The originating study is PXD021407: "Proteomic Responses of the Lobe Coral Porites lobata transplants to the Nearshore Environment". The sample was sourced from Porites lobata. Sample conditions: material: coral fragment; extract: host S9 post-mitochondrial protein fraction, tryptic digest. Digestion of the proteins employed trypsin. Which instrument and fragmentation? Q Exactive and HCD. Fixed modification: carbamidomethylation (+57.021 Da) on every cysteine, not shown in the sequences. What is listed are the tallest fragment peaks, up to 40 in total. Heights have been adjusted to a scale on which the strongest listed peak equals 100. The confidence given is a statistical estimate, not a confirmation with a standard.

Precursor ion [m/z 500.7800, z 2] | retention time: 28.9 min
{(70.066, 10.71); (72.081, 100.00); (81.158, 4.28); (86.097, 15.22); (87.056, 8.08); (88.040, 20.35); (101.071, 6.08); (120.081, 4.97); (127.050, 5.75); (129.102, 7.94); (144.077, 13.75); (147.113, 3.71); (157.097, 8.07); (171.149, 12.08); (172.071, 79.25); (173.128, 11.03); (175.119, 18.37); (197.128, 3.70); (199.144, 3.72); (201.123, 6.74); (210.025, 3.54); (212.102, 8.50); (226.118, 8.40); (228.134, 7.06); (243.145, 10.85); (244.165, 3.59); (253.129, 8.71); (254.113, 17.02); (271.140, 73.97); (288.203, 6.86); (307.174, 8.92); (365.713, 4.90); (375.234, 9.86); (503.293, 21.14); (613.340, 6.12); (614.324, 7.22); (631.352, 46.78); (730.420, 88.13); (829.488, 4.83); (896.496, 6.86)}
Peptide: NGVVQQSLR
P(correct): 99%
Formula: C41H73N15O14
Theoretical neutral mass: 999.5461 Da
Error: -0.7 ppm
Bond coverage: 7 of 8
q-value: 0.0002
Order taken from the database: N1-G2
Peak identities: {"immonium V": 72.081, "y6": 730.420, "b2": 172.071, "b3": 271.140, "y5": 631.352, "y4": 503.293, "y1": 175.119, "b3-NH3": 254.113, "immonium L/I": 86.097, "a2": 144.077, "internal VV-CO": 171.149, "internal SL-CO": 173.128, "a3": 243.145, "y3": 375.234, "y5-H2O^2+": 307.174, "b3-H2O": 253.129, "a1": 87.056, "internal GV": 157.097, "internal GV-CO": 129.102, "y5-NH3": 614.324, "internal VQ": 228.134, "y2": 288.203, "internal SL": 201.123, "y5-H2O": 613.340, "immonium Q": 101.071, "y6^2+": 365.713, "y7": 829.488, "internal VV": 199.144}